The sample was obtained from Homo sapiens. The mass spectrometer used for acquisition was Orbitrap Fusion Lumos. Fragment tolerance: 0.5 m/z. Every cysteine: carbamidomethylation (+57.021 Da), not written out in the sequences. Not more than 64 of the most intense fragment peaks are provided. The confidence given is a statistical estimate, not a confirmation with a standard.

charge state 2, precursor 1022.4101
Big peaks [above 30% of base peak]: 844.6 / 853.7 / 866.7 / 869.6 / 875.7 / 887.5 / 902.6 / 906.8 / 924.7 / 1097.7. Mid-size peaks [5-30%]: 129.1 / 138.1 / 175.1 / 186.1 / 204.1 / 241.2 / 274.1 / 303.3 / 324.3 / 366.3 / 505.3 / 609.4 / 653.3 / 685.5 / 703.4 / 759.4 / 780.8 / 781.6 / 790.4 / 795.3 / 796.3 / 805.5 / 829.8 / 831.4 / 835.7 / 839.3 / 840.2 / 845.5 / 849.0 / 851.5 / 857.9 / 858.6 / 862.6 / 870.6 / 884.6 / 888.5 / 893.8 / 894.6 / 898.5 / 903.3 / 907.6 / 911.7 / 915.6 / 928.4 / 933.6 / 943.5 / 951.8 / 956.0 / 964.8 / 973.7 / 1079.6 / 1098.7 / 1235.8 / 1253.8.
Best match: TS[Phospho]S[Phospho]KESS[Phospho]PIPSPTSDRK 0.55; T[Phospho]SS[Phospho]KESS[Phospho]PIPSPTSDRK 0.15; TS[Phospho]SKES[Phospho]S[Phospho]PIPSPTSDRK 0.10; T[Phospho]S[Phospho]SKESS[Phospho]PIPSPTSDRK 0.05
The peaks do not settle the modification site.
Precursor neutral mass: 2042.806 Da
Identified fragments under the best match: 129.1 [y1-18], 241.2 [a2], 303.3 [y2], 505.3 [y4], 685.5 [y6-18], 703.4 [y6], 790.4 [y7], 887.5 [y8], 888.5 [y8 isotope], 973.7 [p-98^2+], 1079.6 [y10-18], 1097.7 [y10], 1098.7 [y10 isotope], 1253.8 [y12-98]